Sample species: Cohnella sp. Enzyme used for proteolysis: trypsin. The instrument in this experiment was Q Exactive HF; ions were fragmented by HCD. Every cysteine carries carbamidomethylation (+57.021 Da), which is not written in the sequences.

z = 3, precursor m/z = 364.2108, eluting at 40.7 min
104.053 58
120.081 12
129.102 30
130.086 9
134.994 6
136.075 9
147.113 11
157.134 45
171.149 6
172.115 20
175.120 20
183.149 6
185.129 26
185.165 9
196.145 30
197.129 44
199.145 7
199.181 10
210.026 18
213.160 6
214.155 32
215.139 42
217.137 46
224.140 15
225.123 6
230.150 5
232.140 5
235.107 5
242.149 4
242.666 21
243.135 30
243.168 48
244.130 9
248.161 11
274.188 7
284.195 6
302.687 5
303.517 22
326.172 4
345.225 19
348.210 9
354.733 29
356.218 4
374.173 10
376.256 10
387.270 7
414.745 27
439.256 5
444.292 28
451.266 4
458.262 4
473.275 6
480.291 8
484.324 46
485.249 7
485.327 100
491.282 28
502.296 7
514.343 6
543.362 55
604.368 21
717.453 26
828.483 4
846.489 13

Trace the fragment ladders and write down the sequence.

Charge 3+ and m/z 364.2108 put the neutral mass of the precursor at 1089.611 Da.

y ions read from the C-terminal end; the starting point is water plus a proton (19.018):
y1 147.113: +128.095 = K
y2 248.161: +101.048 = T
y3 376.256: +128.095 = K
y4 491.282: +115.026 = D
y5 604.368: +113.086 = L/I
y6 717.453: +113.085 = L/I
y7 846.489: +129.036 = E
From the end of the y ladder to the whole peptide (MH+): 244.13 = a gap that may be F + P, or L/I + M (this step gives no order)

These steps get as far as [gap 244.13]ELLDKTK, leaving the gaps open. Any L could be I.

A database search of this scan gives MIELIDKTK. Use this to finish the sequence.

- MI: calculated 244.125, observed 244.13
The peptide's calculated mass is 1089.610 Da.

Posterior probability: 99%
Fragment matches:
147.113  y1 +K
248.161  y2 +T
376.256  y3 +K
491.282  y4 +D
604.368  y5 +I
302.687  y5^2+
717.453  y6 +L
846.489  y7 +E
480.291  y8^2+ +I
374.173  b3 +MIE
129.102  y1-18
130.086  y1-17
230.150  y2-18
473.275  y4-18
828.483  y7-18
414.745  y7-18^2+
217.137  a2
356.218  int(IEL)
458.262  int(IDKT)
104.053  immonium M